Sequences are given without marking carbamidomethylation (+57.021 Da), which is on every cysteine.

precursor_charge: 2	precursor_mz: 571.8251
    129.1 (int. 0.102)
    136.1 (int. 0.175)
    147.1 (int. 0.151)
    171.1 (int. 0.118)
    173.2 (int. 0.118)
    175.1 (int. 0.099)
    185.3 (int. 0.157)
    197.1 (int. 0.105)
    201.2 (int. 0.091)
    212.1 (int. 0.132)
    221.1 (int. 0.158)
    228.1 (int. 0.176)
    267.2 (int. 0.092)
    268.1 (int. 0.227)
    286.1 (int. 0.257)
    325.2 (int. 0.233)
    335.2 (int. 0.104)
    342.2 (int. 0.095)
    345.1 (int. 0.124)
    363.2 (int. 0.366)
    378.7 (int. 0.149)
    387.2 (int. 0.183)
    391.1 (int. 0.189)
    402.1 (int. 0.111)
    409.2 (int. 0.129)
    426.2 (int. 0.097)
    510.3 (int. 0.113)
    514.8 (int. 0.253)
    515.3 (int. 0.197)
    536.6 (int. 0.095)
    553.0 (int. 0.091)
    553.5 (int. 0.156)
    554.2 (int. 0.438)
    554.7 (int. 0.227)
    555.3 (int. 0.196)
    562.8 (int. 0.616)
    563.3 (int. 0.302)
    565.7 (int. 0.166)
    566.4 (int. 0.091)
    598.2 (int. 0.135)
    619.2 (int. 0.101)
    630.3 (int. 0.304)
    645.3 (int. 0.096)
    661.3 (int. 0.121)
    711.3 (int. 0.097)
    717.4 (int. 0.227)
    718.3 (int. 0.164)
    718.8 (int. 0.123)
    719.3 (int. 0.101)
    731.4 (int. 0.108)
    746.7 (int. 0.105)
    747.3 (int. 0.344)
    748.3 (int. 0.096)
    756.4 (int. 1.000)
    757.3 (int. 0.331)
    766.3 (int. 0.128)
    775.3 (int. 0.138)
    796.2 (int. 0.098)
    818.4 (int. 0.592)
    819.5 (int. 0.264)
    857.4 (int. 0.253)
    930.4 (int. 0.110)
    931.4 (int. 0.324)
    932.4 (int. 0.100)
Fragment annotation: y1+ at 147.1 | b2+ at 212.1 | y5++ at 267.2 | b3+ at 325.2 | y3+ at 335.2 | b4-NH3+ at 409.2 | b4+ at 426.2 | y10++ at 514.8 | p-H2O++ at 562.8 | y6+ at 630.3 | y7+ at 717.4 | y8+ at 818.4 | y8+ iso1 at 819.5 | y9+ at 931.4 | y9+ iso1 at 932.4
Sequence: NPITSPVVTSK
Confidence: firm, 99%
Other candidates: none close
Calculated mass: 1141.6343 Da
Intensity explained: 29%
Bonds covered: 8 of 10
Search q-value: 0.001
From protein: 3-hydroxy-3-methylglutaryl-coenzyme A reductase (Hmgcr, Q01237)
Position in protein: 352-362
Neutral mass: 1141.636 Da
Residues whose order the peaks leave open: T9-S10

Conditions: Sample species: Mus musculus. The protease here was trypsin. Fragmentation was carried out by HCD, with Orbitrap Fusion Lumos as the instrument. Low-resolution MS/MS; allow 0.5 m/z on fragment masses.